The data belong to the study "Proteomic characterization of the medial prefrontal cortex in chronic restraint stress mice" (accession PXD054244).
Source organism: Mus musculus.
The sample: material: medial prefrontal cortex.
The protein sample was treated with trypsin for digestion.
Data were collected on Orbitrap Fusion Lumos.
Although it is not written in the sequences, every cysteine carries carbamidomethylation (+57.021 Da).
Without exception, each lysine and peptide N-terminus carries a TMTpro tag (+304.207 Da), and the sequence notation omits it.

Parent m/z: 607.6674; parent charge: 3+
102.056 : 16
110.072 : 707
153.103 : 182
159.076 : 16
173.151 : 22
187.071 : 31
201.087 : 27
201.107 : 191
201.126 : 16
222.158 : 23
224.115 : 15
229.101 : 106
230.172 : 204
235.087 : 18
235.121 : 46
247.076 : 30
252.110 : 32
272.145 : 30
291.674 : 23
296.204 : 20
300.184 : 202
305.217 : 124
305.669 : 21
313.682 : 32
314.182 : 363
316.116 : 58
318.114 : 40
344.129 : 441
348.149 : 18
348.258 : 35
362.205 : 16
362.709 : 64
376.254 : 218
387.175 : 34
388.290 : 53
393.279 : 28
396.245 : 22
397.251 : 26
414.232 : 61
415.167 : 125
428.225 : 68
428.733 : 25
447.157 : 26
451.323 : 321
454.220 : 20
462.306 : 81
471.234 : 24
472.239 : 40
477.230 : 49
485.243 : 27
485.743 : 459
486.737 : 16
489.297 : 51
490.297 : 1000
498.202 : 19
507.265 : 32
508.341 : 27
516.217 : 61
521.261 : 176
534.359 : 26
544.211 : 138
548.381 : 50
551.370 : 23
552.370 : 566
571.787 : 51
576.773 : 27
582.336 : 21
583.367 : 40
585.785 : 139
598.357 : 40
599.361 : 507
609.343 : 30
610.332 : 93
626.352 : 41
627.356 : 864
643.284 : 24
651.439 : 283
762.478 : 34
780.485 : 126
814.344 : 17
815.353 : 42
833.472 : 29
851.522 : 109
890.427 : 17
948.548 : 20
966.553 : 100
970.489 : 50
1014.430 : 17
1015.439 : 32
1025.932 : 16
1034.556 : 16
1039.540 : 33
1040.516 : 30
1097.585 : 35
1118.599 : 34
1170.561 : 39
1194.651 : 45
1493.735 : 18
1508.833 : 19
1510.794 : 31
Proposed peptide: ANHPMDAEVTK (0.99)
Modifications: only the fixed ones | Chemical formula: C66[13C]14H131N17[15N]4O24S | Monoisotopic mass: 1819.9748 Da | Intensity explained: 80% | Bonds covered: 10 of 10 | Observed mass: 1819.980 Da | Residues the ladder does not order: none
Fragment matches:
102.056: E immonium
110.072: H immonium
159.076: int. DA-CO
187.071: int. DA
201.087: int. AE
201.107: int. PM-CO
201.126: int. VT
224.115: int. NH-CO
229.101: int. PM
235.121: int. HP
247.076: int. MD
252.110: int. NH
305.217: cleaved tag
305.669: b3-NH3(2+)
314.182: b3(2+)
316.116: int. DAE
318.114: int. MDA
344.129: int. PMD
348.258: a1
362.709: b4(2+)
376.254: b1
415.167: int. PMDA
428.225: b5(2+)
447.157: int. MDAE
451.323: y1
462.306: a2
477.230: b6-NH3(2+)
485.743: b6(2+)
490.297: b2
521.261: b7(2+)
534.359: y2-H2O
544.211: int. PMDAE
552.370: y2
576.773: b8-H2O(2+)
585.785: b8(2+)
599.361: a3
609.343: b3-H2O
610.332: b3-NH3
627.356: b3
651.439: y3
762.478: y4-H2O
780.485: y4
851.522: y5
966.553: y6
1097.585: y7
1170.561: b8
1194.651: y8